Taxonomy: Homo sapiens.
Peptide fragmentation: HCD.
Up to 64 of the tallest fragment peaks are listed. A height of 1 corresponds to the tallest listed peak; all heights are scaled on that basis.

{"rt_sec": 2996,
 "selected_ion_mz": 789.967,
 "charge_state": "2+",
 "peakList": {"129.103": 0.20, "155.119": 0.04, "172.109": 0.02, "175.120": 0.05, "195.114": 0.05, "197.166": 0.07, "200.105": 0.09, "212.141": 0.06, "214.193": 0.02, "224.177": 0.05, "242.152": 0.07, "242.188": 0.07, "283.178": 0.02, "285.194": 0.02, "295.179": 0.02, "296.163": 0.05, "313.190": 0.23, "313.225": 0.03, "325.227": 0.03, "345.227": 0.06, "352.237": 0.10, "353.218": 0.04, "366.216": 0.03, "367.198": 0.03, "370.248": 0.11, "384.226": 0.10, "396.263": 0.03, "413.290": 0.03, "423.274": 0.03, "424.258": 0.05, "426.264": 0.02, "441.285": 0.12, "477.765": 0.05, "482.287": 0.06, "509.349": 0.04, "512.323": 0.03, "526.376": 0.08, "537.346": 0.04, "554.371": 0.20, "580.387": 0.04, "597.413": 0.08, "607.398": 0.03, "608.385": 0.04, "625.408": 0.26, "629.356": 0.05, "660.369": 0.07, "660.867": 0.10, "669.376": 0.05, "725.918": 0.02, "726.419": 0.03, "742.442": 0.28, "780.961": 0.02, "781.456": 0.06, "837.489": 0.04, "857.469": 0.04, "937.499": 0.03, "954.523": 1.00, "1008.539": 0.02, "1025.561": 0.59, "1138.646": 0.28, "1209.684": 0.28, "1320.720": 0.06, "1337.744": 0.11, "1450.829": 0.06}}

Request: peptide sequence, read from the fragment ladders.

The precursor appears at m/z 789.967 with charge 2+; its neutral mass is 1577.919 Da.

y ladder from the C-terminus, baseline water + proton = 19.018:
y1 175.120: +156.102 = R
y3 345.227: +170.107 = a mass that would fit A + V, or G + L/I
y4 482.287: +137.060 = H
y5 629.356: +147.069 = F
y6 742.442: +113.086 = L/I
y7 857.469: +115.027 = D
y8 954.523: +97.054 = P
y9 1025.561: +71.038 = A
y10 1138.646: +113.085 = L/I
y11 1209.684: +71.038 = A
y12 1337.744: +128.060 = Q
y13 1450.829: +113.085 = L/I
Last y -> MH+ (whole peptide): 128.10 = K

b ions in order from the N-terminus, measured from a proton (1.007):
b2 242.188: +241.181 = a mass that would fit K + L/I
b3 370.248: +128.060 = Q
b4 441.285: +71.037 = A
b5 554.371: +113.086 = L/I
b6 625.408: +71.037 = A
b8 837.489: +212.081 = a mass that would fit D + P

Reading, N- to C-terminus: KLQALAPDLFH[gap 170.107]R (unresolved stretches are given as masses). Leu and Ile weigh the same, so both are written L.

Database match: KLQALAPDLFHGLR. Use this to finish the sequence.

GL weighs 170.106, for the gap of 170.107.
The peptide's calculated mass is 1577.904 Da.

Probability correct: 99%
What each peak is:
int. QA-CO: 172.109
y1+: 175.120
int. QA: 200.105
a2+: 214.193
b2-H2O+: 224.177
int. LQ: 242.152
b2+: 242.188
int. LQA: 313.190
y3+: 345.227
b3-H2O+: 352.237
b3-NH3+: 353.218
b3+: 370.248
int. QALA: 384.226
a4+: 413.290
b4-H2O+: 423.274
b4-NH3+: 424.258
b4+: 441.285
y8++: 477.765
y4+: 482.287
a5+: 526.376
b5-NH3+: 537.346
b5+: 554.371
a6+: 597.413
b6-H2O+: 607.398
b6-NH3+: 608.385
b6+: 625.408
y5+: 629.356
y12-H2O++: 660.369
y12-NH3++: 660.867
y12++: 669.376
y13++: 725.918
y13++ isotope: 726.419
y6+: 742.442
prec-H2O++: 780.961
prec-NH3++: 781.456
b8+: 837.489
y7+: 857.469
y8-NH3+: 937.499
y8+: 954.523
y9-NH3+: 1008.539
y9+: 1025.561
y10+: 1138.646
y11+: 1209.684
y12-NH3+: 1320.720
y12+: 1337.744
y13+: 1450.829